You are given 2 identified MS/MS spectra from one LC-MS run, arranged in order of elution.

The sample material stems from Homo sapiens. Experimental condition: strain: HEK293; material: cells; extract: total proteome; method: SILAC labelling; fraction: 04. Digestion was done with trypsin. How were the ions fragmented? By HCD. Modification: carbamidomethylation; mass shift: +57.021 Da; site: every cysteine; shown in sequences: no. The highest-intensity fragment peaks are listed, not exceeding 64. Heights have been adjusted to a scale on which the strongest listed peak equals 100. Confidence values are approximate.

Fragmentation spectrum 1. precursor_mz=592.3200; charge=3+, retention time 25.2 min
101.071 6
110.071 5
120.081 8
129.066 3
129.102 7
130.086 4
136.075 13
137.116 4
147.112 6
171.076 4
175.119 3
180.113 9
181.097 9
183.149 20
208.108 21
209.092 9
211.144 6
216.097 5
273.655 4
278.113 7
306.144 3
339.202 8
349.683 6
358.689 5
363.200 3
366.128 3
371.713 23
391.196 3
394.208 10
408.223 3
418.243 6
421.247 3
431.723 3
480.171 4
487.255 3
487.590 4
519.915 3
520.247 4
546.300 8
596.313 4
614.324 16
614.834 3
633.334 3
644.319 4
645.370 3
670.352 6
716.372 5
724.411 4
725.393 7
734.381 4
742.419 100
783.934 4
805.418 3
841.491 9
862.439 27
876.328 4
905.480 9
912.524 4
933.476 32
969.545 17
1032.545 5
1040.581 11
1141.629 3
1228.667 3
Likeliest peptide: (-17.03)-QPPIQSTAGAVPVRNEK (very strong)
Mods: cyclisation to pyroglutamate on the N-terminus; From protein: Microfibrillar-associated protein 1 (MFAP1, P55081); Position in protein: 10-26; Protein's organism: Homo sapiens; Precursor neutral mass: 1773.938 Da; Stretches of unproven order: Q1-P2, I4-Q5, R14-E16
Interpreted peaks: {"742.419": "y(6)", "371.713": "y(6)^2", "183.149": "internal-PI-CO", "969.545": "y(9)", "1040.581": "y(10)", "181.097": "a(2)", "841.491": "y(7)", "209.092": "b(2)", "546.300": "y(4)", "339.202": "internal-PIQ", "129.102": "y(1)-H2O", "725.393": "y(6)-NH3", "147.112": "y(1)", "670.352": "y(13)-NH3^2", "101.071": "imm. Q", "211.144": "internal-PI", "216.097": "internal-QS", "130.086": "y(1)-NH3", "596.313": "internal-PVRNE", "724.411": "y(6)-H2O", "783.934": "y(15)^2", "273.655": "y(4)^2", "912.524": "y(8)", "1228.667": "y(12)", "363.200": "y(6)-NH3^2", "1141.629": "y(11)", "614.834": "y(12)^2", "421.247": "y(7)^2", "645.370": "y(5)", "129.066": "internal-AG", "306.144": "b(3)"}

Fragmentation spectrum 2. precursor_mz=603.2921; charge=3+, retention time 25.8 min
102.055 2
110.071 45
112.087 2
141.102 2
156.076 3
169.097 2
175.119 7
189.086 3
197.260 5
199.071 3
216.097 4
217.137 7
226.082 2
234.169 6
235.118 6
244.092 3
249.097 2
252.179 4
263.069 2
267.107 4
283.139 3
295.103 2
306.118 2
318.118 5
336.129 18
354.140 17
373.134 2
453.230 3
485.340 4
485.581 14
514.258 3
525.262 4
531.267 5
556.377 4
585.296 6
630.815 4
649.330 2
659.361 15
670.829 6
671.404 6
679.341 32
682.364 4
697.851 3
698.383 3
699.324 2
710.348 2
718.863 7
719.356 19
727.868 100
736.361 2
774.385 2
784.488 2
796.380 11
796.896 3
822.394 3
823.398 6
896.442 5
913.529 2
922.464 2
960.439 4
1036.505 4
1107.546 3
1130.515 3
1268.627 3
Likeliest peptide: SEHPPLCGRDHLSFR (strong)
Mods: only the fixed ones; From protein: Splicing factor 3B subunit 3 (SF3B3, Q15393); Position in protein: 1150-1164; Protein's organism: Homo sapiens; Precursor neutral mass: 1806.854 Da; Stretches of unproven order: S1-E2, L6-R9, H11-F14
Interpreted peaks: {"727.868": "y(12)^2", "110.071": "imm. H", "679.341": "y(11)^2", "719.356": "y(12)-NH3^2", "336.129": "b(3)-H2O", "354.140": "b(3)", "659.361": "y(5)", "485.581": "y(12)^3", "718.863": "y(12)-H2O^2", "175.119": "y(1)", "670.829": "y(11)-NH3^2", "235.118": "internal-HP", "531.267": "y(13)^3", "630.815": "y(10)^2", "267.107": "internal-EH", "189.086": "a(2)", "199.071": "b(2)-H2O", "1130.515": "y(9)-NH3", "102.055": "imm. E", "699.324": "internal-PLCGRD", "774.385": "y(6)", "249.097": "internal-EH-H2O", "112.087": "imm. R-NH3"}